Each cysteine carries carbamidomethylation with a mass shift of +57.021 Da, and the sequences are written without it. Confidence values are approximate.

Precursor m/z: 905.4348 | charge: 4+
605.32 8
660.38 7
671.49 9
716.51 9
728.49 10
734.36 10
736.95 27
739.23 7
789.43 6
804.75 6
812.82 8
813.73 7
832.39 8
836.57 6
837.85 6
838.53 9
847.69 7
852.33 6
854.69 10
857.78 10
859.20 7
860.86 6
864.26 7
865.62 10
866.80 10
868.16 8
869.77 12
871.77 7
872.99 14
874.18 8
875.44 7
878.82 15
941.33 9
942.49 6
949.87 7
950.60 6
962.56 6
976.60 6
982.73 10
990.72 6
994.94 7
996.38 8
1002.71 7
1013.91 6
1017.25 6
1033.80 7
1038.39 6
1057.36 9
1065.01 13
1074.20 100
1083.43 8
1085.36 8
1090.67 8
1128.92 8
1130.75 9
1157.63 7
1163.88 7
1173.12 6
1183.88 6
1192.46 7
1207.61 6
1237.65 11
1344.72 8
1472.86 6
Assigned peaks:
- y5, 605.32
- y6, 734.36
- y11, 1207.61
- y20++, 1074.20
- y21++, 1130.75
- b9, 941.33
- b14, 1472.86
- b14++, 736.95
- b19++, 990.72
- y20-H2O++, 1065.01
- b9 isotope, 942.49
Top hit: KPAGISNCLPSSFLPPPESFDAVTDSGIEEVDSR, probable
Calculated monoisotopic mass: 3617.7196 Da; Precursor mass error: -2.6 ppm; Matched intensity: 32%; Cleavages seen: 7 of 33; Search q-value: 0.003; Measured neutral mass: 3617.710 Da; Residues whose order the peaks leave open: K1-L9, P10-F13, P15-S19, F20-V23, T24-I28, E30-R34

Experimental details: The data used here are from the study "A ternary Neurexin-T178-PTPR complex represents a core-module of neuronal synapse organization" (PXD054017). Species in the dataset: Mus musculus and Rattus norvegicus. Experimental condition: material: brain membrane fraction; genotype: NRX3 knockout; treatment: affinity purification with anti-NRX3; method: Orbitrap Elite, CID top10. Protein digestion was performed with trypsin. Fragmentation = CID. MS2 resolution: low (0.5 m/z tolerance).